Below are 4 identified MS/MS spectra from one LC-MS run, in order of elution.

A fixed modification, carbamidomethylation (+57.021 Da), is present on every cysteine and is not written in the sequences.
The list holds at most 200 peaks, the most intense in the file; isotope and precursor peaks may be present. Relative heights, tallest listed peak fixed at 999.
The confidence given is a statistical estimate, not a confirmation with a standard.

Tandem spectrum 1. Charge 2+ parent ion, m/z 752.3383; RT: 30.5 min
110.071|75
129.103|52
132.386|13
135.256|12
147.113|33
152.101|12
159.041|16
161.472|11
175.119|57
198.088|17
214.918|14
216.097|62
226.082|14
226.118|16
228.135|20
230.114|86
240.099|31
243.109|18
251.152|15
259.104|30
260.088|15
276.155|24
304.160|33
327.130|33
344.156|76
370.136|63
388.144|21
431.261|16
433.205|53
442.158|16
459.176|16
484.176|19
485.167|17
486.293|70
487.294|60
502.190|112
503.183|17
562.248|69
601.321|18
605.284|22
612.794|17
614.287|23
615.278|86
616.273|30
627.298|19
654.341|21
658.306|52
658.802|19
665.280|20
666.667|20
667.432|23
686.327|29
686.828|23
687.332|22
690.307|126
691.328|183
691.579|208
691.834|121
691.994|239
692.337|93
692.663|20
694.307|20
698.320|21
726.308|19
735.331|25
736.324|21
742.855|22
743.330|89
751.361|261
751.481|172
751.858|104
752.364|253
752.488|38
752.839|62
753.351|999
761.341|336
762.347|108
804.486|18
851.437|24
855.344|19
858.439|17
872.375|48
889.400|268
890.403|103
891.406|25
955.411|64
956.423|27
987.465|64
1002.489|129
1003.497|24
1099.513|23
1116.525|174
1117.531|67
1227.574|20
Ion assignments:
175.12 → y(1) +R
304.16 → y(2) +E
433.21 → y(3) +E
562.25 → y(4) +E
690.31 → y(5) +Q
761.34 → y(6) +A
889.40 → y(7) +Q
1002.49 → y(8) +L
1116.53 → y(9) +N
159.04 → b(1) +(+43.01)-D
260.09 → b(2) +T
388.14 → b(3) +Q
502.19 → b(4) +N
615.28 → b(5) +L
743.33 → b(6) +Q
872.38 → y(7)-NH3
1099.51 → y(9)-NH3
1227.57 → y(10)-NH3
614.29 → y(10)-NH3^2+
370.14 → b(3)-H2O
484.18 → b(4)-H2O
485.17 → b(4)-NH3
726.31 → b(6)-NH3
228.14 → internal NL
230.11 → internal TQ
243.11 → internal QN
344.16 → internal TQN
762.35 → y(6) isotope
890.40 → y(7) isotope
891.41 → y(7) 2nd isotope
1003.50 → y(8) isotope
1117.53 → y(9) isotope
First choice: (+43.01)-DTQNLQAQEEER (0.99)
Modified residues: carbamylation on the N-terminus

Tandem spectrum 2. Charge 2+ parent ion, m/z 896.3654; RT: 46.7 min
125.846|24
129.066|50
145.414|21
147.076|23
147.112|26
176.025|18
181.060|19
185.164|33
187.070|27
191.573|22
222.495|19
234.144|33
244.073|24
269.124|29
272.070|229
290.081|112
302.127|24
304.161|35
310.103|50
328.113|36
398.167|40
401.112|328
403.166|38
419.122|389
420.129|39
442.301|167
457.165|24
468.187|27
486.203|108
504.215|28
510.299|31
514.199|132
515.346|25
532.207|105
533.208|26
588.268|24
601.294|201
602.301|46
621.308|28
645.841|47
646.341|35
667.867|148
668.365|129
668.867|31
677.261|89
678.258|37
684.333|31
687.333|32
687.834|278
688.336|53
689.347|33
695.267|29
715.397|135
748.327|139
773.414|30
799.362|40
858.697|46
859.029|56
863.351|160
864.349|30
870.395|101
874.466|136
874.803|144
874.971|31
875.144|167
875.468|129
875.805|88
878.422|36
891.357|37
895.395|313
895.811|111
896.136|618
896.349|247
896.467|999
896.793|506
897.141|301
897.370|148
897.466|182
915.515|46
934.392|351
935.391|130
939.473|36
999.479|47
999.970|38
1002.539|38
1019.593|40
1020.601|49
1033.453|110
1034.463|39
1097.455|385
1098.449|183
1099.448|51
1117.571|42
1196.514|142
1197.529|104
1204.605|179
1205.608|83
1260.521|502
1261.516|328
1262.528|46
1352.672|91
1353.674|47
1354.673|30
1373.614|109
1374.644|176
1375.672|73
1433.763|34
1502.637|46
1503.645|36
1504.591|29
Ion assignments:
304.16 → y(2) +ER
601.29 → y(5) +PAE
748.33 → y(6) +M(+15.99)
863.35 → y(7) +D
934.39 → y(8) +A
1097.46 → y(9) +Y
1260.52 → y(10) +Y
1373.61 → y(11) +I
1502.64 → y(12) +E
290.08 → b(2) +EC
419.12 → b(3) +E
532.21 → b(4) +I
695.27 → b(5) +Y
684.33 → y(6)-CH4SO
799.36 → y(7)-CH4SO
870.40 → y(8)-CH4SO
1033.45 → y(9)-CH4SO
1196.51 → y(10)-CH4SO
272.07 → b(2)-H2O
401.11 → b(3)-H2O
514.20 → b(4)-H2O
677.26 → b(5)-H2O
504.22 → a(4)
187.07 → internal AD
403.17 → internal CEI
420.13 → b(3) isotope
533.21 → b(4) isotope
602.30 → y(5) isotope
678.26 → b(5)-H2O isotope
864.35 → y(7) isotope
935.39 → y(8) isotope
1034.46 → y(9)-CH4SO isotope
1098.45 → y(9) isotope
1099.45 → y(9) 2nd isotope
1261.52 → y(10) isotope
1262.53 → y(10) 2nd isotope
1503.65 → y(12) isotope
First choice: ECEIYYADM(+15.99)PAEER (0.99)
Modified residues: oxidation on M9

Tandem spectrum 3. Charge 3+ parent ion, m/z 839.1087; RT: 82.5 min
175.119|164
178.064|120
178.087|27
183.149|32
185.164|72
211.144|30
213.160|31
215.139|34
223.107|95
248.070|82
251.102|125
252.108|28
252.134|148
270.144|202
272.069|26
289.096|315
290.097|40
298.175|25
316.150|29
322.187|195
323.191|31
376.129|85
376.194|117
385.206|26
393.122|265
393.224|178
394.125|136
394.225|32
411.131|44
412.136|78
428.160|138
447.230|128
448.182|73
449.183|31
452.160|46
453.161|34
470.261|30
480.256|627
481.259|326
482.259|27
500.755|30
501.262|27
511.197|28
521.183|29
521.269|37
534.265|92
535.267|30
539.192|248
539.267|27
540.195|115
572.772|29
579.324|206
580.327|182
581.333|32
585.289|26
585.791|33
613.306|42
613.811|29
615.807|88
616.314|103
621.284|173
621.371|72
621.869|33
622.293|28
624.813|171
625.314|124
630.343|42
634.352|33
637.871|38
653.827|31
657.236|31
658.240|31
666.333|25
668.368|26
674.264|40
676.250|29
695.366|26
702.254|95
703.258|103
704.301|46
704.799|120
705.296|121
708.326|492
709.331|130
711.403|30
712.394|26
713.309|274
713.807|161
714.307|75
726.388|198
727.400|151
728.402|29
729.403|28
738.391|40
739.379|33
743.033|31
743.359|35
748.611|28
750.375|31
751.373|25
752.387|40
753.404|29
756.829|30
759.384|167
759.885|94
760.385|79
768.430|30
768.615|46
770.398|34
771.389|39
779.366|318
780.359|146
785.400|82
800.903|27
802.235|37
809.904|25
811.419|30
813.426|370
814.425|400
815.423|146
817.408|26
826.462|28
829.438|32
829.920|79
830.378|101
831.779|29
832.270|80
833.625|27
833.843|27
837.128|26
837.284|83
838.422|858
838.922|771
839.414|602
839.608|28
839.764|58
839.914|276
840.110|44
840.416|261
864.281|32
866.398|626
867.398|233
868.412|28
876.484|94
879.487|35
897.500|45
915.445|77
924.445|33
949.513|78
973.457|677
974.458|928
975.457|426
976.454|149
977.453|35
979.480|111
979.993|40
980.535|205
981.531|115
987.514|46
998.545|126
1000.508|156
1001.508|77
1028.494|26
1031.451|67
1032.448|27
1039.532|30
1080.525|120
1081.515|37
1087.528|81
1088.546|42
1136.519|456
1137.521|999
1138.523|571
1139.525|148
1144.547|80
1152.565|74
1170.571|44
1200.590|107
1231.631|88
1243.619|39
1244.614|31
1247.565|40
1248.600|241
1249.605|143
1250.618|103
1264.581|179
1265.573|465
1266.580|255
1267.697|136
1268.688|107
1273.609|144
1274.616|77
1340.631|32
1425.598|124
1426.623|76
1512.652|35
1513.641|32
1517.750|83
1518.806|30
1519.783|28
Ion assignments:
175.12 → y(1) +R
376.19 → y(4) +GGS
447.23 → y(5) +A
534.27 → y(6) +S
708.33 → y(8) +SS
779.37 → y(9) +A
866.40 → y(10) +S
979.48 → y(11) +L
1080.53 → y(12) +T
1248.60 → y(14) +PA
624.81 → y(14)^2+
1517.75 → y(17) +PAT
759.38 → y(17)^2+
809.90 → y(18)^2+ +T
385.21 → b(4)
826.46 → b(8)
897.50 → b(9) +A
998.55 → b(10) +T
1267.70 → b(13) +PAT
615.81 → y(14)-H2O^2+
666.33 → y(15)-H2O^2+
750.38 → y(17)-H2O^2+
800.90 → y(18)-H2O^2+
1000.51 → y(22)-H2O^2+
270.14 → b(3)-H2O
879.49 → b(9)-H2O
980.54 → b(10)-H2O
1518.81 → b(16)-H2O
1519.78 → b(16)-NH3
298.18 → internal SLP
470.26 → internal PATLS
535.27 → y(6) isotope
616.31 → y(14)-H2O^2+ isotope
625.31 → y(14)^2+ isotope
709.33 → y(8) isotope
759.89 → y(17)^2+ isotope
760.39 → y(17)^2+ 2nd isotope
867.40 → y(10) isotope
981.53 → b(10)-H2O isotope
1249.61 → y(14) isotope
1250.62 → y(14) 2nd isotope
First choice: SSLPISLQATPATPATLSASSSAGGSR (0.99)
Modified residues: none
Probably co-isolated: YSCQYCSFVSAFR/2 at m/z 837.86, with b(2) 251.10, y(2) 322.19, y(3) 393.22, b(3) 411.13, y(4) 480.26, b(4) 539.19, y(5) 579.32, b(5) 702.25, y(6) 726.39, y(7) 813.43, y(8) 973.46, y(9) 1136.52, y(10) 1264.58

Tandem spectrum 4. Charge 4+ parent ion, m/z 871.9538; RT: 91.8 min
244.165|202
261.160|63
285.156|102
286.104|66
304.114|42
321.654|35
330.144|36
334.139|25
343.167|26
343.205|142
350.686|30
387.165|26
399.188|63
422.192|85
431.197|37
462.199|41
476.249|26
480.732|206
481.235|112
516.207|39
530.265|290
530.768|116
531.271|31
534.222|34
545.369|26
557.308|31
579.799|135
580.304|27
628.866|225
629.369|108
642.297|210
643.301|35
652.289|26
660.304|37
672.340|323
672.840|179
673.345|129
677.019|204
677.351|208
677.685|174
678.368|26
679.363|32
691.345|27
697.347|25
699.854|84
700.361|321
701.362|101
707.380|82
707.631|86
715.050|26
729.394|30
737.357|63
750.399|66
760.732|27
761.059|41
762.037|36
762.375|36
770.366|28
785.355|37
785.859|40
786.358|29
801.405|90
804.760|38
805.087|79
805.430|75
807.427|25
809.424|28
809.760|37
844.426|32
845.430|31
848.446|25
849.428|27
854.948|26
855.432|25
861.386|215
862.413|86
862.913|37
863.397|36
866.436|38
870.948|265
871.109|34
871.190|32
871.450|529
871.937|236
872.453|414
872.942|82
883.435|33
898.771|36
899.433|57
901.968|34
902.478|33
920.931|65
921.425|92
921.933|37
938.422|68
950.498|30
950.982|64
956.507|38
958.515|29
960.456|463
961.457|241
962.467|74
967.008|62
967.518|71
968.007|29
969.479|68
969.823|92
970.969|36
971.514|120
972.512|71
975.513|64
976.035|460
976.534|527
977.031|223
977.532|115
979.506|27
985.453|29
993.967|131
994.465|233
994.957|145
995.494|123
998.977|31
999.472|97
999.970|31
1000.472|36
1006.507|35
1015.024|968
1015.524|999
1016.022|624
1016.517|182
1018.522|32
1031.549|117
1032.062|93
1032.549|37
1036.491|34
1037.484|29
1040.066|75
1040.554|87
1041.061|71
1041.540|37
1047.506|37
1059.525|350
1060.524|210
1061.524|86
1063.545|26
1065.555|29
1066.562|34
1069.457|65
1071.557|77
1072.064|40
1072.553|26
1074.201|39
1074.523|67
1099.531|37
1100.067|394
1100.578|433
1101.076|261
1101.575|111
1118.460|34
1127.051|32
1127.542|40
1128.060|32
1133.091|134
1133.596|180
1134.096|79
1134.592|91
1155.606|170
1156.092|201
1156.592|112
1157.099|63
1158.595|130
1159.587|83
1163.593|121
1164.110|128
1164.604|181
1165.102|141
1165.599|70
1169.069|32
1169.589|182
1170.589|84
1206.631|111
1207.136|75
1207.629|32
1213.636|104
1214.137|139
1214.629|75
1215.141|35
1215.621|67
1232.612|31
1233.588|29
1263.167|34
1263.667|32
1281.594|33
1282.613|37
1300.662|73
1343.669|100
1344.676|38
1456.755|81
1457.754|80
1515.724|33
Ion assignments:
545.37 → y(5)
1163.59 → y(10)
1300.66 → y(11) +H
901.97 → y(16)^2+
1015.02 → y(18)^2+ +PE
677.02 → y(18)^3+
1071.56 → y(19)^2+ +L
1100.07 → y(20)^2+ +G
1164.11 → y(21)^2+ +Q
1213.64 → y(22)^2+ +V
809.42 → y(22)^3+
1263.17 → y(23)^2+ +V
861.39 → b(7)
431.20 → b(7)^2+
960.46 → b(8) +V
480.73 → b(8)^2+
1059.53 → b(9) +V
530.27 → b(9)^2+
1158.60 → b(10) +V
579.80 → b(10)^2+
1343.67 → b(12) +QG
672.34 → b(12)^2+
1456.76 → b(13) +L
1018.52 → b(27)^3+
1006.51 → y(18)-NH3^2+
387.17 → b(6)-NH3^2+
422.19 → b(7)-H2O^2+
285.16 → internal VQG
481.24 → b(8)^2+ isotope
530.77 → b(9)^2+ isotope
531.27 → b(9)^2+ 2nd isotope
580.30 → b(10)^2+ isotope
672.84 → b(12)^2+ isotope
673.35 → b(12)^2+ 2nd isotope
677.35 → y(18)^3+ isotope
677.69 → y(18)^3+ 2nd isotope
809.76 → y(22)^3+ isotope
902.48 → y(16)^2+ isotope
961.46 → b(8) isotope
962.47 → b(8) 2nd isotope
1015.52 → y(18)^2+ isotope
1016.02 → y(18)^2+ 2nd isotope
1016.52 → y(18)^2+ 3rd isotope
1060.52 → b(9) isotope
1061.52 → b(9) 2nd isotope
1072.06 → y(19)^2+ isotope
1100.58 → y(20)^2+ isotope
1101.08 → y(20)^2+ 2nd isotope
1101.58 → y(20)^2+ 3rd isotope
1164.60 → y(21)^2+ isotope
1165.10 → y(21)^2+ 2nd isotope
1165.60 → y(21)^2+ 3rd isotope
1214.14 → y(22)^2+ isotope
1214.63 → y(22)^2+ 2nd isotope
1215.14 → y(22)^2+ 3rd isotope
1263.67 → y(23)^2+ isotope
1344.68 → b(12) isotope
1457.75 → b(13) isotope
First choice: (+43.01)-M(+15.99)LRDQSAVVVQGLPEGVAFKHPENYDLATLK (0.90)
Modified residues: carbamylation on the N-terminus and oxidation on M1

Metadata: In terms of species, the sample is from Homo sapiens. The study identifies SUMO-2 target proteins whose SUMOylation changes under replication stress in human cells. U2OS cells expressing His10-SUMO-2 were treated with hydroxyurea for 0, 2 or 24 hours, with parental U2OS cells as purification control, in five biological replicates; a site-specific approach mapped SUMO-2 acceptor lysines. Sample conditions: strain: U2OS; treatment: hydroxyurea; time: 24 h; extract: His10-SUMO-2 conjugate purification (denaturing). Cleavage enzyme: trypsin. Fragmentation type: HCD.